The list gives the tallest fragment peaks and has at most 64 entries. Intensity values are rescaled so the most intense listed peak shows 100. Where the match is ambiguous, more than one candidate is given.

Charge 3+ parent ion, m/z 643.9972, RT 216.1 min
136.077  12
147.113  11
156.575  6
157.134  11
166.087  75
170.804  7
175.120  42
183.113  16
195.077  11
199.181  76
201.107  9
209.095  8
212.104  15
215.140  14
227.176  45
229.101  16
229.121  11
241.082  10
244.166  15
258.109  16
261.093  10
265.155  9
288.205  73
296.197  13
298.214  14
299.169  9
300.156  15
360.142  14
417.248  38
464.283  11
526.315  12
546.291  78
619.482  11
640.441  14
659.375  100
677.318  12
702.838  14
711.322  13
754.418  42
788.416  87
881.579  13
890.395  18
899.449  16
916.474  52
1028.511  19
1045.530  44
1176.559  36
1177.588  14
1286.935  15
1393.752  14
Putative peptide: LLALDPMMEQEIEEIR
P(correct): 99%
Molecular formula: C83H140N20O28S2
Cleavages seen: 12 of 15
From protein: Serine/threonine-protein kinase 4 (STK4, Q13043)
Residues: 448-463
Precursor neutral mass: 1928.970 Da
Stretches of unproven order: L4-D5, P6-M7
Annotation: 175.120 [y1], 199.181 [a2], 201.107 [internal PM-CO], 227.176 [b2], 229.101 [internal PM], 229.121 [internal LD], 258.109 [internal EQ], 261.093 [internal ME], 288.205 [y2], 298.214 [b3], 300.156 [internal ALD], 360.142 [internal PMM], 417.248 [y3], 546.291 [y4], 659.375 [y5], 702.838 [y11 2+], 754.418 [b7], 788.416 [y6], 899.449 [y7-NH3], 916.474 [y7], 1045.530 [y8], 1176.559 [y9]

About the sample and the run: The sample originates from Homo sapiens. The sample: material: colon mucosa biopsy (sigmoid); clinical group: ulcerative colitis (non-inflamed tissue); method: nanoLC C18, Q Exactive Plus, positive DDA, label-free. Proteins were proteolysed with trypsin. Method used for fragmentation: HCD.